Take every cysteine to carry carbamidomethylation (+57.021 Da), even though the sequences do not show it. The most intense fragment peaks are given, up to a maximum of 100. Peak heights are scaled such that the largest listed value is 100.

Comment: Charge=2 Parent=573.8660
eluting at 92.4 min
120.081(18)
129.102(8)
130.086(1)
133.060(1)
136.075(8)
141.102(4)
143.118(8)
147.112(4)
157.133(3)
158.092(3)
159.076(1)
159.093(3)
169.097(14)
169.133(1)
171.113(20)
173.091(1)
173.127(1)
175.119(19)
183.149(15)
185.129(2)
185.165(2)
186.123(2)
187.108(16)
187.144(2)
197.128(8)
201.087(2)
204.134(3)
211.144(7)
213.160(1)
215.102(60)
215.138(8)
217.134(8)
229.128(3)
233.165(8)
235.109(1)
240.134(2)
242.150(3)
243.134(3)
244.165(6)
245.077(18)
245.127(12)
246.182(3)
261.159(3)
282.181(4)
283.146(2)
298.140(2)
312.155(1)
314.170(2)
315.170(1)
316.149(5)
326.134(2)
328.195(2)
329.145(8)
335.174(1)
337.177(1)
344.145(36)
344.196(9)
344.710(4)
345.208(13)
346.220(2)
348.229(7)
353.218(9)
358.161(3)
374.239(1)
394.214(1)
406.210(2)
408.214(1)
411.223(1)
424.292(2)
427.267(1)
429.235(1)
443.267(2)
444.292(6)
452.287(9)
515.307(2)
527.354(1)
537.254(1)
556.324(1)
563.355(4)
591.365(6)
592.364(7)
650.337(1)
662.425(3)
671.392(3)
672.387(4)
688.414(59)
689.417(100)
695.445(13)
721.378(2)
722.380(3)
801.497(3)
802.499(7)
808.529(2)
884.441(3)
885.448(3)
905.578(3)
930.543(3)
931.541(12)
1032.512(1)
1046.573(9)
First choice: VAAPLPALAVPK, probability 0.90
Modifications: none; Molecular formula: C55H95N13O13; Mass error: +0.2 ppm; Share of listed intensity explained: 12%; Backbone bonds with an ion: 7 of 11; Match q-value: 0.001; Protein: Thiamine pyrophosphate(TPP)-requiring enzyme (Rmet_3896, Q1LGG2); Observed mass: 1145.717 Da; Order taken from the database: V1-A2, P6-A7, L8-V10
Fragment ions: 129.102: y1-H2O | 130.086: y1-NH3 | 143.118: a2 | 147.112: y1 | 171.113: b2 | 242.150: b3 | 244.165: y2 | 348.229: y7^2+ | 424.292: a5 | 452.287: b5 | 527.354: y5 | 695.445: y7 | 808.529: y8 | 905.578: y9
Likely co-fragmented peptide: VDEIPFVVAR (2+), giving 175.119: y1 | 215.102: b2 | 344.145: b3 | 444.292: y4 | 591.365: y5 | 688.414: y6 | 801.497: y7 | 930.543: y8

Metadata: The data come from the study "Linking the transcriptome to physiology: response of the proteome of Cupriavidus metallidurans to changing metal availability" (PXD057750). The sample material stems from Cupriavidus metallidurans CH34. Sample details: medium: Tris-buffered mineral salt medium with sodium gluconate. Enzyme: trypsin. Run on Orbitrap Exploris 480, fragmented with HCD.